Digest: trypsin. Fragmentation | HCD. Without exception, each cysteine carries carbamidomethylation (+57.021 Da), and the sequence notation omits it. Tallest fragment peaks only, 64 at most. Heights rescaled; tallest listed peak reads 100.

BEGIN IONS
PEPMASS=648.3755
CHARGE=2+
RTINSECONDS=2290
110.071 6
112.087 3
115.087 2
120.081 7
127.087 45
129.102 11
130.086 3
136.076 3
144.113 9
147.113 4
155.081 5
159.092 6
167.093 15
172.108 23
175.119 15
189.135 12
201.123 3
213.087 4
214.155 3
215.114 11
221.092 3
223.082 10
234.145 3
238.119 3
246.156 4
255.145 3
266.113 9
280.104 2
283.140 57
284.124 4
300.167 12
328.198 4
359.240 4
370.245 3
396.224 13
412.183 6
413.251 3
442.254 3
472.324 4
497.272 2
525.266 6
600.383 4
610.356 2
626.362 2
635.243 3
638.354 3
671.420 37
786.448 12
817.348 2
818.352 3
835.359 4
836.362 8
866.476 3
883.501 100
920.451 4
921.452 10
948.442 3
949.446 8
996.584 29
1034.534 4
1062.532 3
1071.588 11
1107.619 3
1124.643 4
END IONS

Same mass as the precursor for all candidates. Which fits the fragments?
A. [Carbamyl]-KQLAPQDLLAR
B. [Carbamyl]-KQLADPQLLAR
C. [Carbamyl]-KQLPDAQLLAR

Answer C: [Carbamyl]-KQLPDAQLLAR. Number of matched b and y ions: 11 for A, 12 for B and 14 for C.

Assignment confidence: 0.99
Fragment ions: 112.087 = imm. R-17, 144.113 = a1, 172.108 = b1, 175.119 = y1, 213.087 = int(PD), 246.156 = y2, 283.140 = b2-17, 284.124 = int(PDA), 300.167 = b2, 359.240 = y3, 396.224 = b3-17, 412.183 = int(PDAQ), 413.251 = b3, 442.254 = y8^2+, 472.324 = y4, 525.266 = int(PDAQL), 600.383 = y5, 638.354 = int(PDAQLL), 671.420 = y6, 786.448 = y7, 866.476 = y8-17, 883.501 = y8, 996.584 = y9, 1107.619 = y10-17, 1124.643 = y10